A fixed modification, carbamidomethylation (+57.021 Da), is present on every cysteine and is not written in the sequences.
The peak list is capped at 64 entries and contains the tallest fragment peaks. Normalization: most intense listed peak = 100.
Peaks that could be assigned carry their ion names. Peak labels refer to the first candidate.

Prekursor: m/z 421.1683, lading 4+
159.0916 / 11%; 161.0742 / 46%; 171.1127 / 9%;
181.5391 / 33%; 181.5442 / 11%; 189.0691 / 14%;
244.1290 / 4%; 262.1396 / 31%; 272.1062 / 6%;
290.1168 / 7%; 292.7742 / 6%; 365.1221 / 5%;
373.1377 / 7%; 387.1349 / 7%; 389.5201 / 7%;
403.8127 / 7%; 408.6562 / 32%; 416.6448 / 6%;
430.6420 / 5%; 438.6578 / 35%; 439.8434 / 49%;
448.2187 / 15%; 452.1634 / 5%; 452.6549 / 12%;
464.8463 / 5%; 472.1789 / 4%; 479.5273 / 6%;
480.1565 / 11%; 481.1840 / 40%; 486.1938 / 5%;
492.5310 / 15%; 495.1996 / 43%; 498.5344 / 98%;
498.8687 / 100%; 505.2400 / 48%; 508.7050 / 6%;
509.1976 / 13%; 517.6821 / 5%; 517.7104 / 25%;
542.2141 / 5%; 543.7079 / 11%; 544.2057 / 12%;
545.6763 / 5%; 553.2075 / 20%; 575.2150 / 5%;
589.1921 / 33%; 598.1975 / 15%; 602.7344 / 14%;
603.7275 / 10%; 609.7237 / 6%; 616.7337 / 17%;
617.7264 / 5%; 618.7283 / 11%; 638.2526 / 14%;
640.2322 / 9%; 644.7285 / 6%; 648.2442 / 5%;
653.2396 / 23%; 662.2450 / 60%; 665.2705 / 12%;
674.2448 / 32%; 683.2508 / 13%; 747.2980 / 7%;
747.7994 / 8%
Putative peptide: none found
Observed mass: 1680.644 Da

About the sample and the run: Sampled organism(s): Homo sapiens. The sample: treatment: in situ SDA crosslinking with UV; fraction: SEC fraction 9. The enzyme used for digestion was trypsin. Source instrument: Orbitrap Eclipse.